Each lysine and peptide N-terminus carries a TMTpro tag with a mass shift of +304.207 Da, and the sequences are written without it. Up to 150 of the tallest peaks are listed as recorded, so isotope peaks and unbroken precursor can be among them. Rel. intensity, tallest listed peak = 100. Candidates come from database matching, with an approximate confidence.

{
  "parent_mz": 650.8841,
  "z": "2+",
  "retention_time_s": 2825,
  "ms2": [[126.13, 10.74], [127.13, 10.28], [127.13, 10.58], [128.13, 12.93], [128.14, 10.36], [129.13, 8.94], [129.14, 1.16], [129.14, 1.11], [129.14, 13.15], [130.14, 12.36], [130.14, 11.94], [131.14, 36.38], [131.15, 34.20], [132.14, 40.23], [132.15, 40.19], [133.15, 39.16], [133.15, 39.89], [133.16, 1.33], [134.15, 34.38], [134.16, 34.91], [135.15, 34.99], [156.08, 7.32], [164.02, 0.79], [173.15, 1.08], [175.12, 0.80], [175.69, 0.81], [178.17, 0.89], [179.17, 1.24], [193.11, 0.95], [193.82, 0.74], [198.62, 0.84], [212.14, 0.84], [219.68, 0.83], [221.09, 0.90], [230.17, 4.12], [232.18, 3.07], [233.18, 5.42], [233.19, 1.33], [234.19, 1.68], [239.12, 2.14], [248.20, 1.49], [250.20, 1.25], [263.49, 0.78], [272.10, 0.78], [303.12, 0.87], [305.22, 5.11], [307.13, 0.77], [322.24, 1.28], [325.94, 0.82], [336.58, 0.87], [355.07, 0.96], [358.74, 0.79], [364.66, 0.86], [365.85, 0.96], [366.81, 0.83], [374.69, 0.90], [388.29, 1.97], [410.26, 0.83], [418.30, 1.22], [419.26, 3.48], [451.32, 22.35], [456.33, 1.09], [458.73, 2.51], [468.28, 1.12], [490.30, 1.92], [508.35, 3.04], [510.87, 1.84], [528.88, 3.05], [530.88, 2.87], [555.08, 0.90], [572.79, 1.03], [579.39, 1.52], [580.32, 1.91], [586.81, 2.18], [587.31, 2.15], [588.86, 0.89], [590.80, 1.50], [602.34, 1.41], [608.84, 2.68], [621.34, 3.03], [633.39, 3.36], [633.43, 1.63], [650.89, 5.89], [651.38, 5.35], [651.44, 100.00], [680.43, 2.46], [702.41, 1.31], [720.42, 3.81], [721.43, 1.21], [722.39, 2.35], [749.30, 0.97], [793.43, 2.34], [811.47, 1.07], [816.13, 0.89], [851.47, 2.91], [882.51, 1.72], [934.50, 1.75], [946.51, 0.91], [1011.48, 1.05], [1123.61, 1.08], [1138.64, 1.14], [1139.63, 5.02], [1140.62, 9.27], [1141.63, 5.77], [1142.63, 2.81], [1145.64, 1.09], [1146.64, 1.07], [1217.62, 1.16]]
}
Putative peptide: NAMTAGK (confidence 99%)
Modified residues: only the fixed ones
Monoisotopic mass: 1299.7466 Da
Mass error: +5.4 ppm
Explained intensity: 69%
Bond coverage: 6 of 6
Protein's organism: Mus musculus
Precursor neutral mass: 1299.754 Da
Fragment matches:
m/z 126.13: reporter ion
m/z 127.13: reporter ion
m/z 127.13: reporter ion
m/z 128.13: reporter ion
m/z 128.14: reporter ion
m/z 129.13: reporter ion
m/z 129.14: reporter ion
m/z 129.14: reporter ion
m/z 129.14: reporter ion
m/z 130.14: reporter ion
m/z 130.14: reporter ion
m/z 131.14: reporter ion
m/z 131.15: reporter ion
m/z 132.14: reporter ion
m/z 132.15: reporter ion
m/z 133.15: reporter ion
m/z 133.15: reporter ion
m/z 133.16: reporter ion
m/z 134.15: reporter ion
m/z 134.16: reporter ion
m/z 135.15: reporter ion
m/z 305.22: intact tag
m/z 419.26: b1
m/z 451.32: y1
m/z 490.30: b2
m/z 508.35: y2
m/z 579.39: y3
m/z 621.34: b3
m/z 650.89: precursor++
m/z 651.38: precursor++ iso1
m/z 680.43: y4
m/z 722.39: b4
m/z 793.43: b5
m/z 811.47: y5
m/z 882.51: y6

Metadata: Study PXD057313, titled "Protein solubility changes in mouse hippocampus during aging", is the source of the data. Source organism: Mus musculus. Conditions of this sample: run type: fraction series; material: hippocampus; fraction: 6. Protease used: trypsin. Acquisition details: instrument Orbitrap Exploris 480, fragmentation HCD.